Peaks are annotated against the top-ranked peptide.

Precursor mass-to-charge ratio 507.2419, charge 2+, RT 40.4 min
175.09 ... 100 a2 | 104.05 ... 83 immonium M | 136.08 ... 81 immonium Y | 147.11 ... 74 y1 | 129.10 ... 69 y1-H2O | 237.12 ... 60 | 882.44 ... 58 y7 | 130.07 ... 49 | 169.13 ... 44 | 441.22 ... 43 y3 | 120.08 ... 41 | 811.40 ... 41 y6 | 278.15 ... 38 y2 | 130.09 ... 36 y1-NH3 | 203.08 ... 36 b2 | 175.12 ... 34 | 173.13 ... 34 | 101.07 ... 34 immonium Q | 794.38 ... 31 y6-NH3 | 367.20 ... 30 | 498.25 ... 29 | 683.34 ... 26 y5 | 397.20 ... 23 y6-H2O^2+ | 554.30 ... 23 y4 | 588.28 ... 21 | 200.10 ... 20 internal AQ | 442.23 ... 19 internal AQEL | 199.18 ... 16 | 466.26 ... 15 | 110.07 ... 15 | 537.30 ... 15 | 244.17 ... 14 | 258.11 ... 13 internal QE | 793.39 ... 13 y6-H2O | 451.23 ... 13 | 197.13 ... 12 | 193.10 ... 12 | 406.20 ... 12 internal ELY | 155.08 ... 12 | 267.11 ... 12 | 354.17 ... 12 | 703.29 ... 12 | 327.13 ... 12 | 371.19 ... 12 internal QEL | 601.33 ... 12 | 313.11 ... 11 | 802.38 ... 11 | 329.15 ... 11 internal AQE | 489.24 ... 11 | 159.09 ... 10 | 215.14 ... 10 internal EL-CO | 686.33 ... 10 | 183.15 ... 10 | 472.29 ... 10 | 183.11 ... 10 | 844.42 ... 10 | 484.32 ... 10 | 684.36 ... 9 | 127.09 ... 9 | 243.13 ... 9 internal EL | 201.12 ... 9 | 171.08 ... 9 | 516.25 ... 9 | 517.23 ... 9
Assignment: MAQELYMK [0.99]
Modified residues: none | Molecular formula: C44H72N10O13S2 | Monoisotopic mass: 1012.4722 Da | Precursor error: -2.9 ppm | Cleavages seen: 7 of 7 | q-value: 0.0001 | Species: Mus musculus | Measured neutral mass: 1012.469 Da

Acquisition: In terms of species, the sample is from Mus musculus. Recorded for this sample: strain: E14 mouse embryonic stem cells; material: cell lysate; genotype: stable expression of human PADI4; extract: cyclic peptide pull-down. The protease used was trypsin. These are HCD spectra acquired on Q Exactive.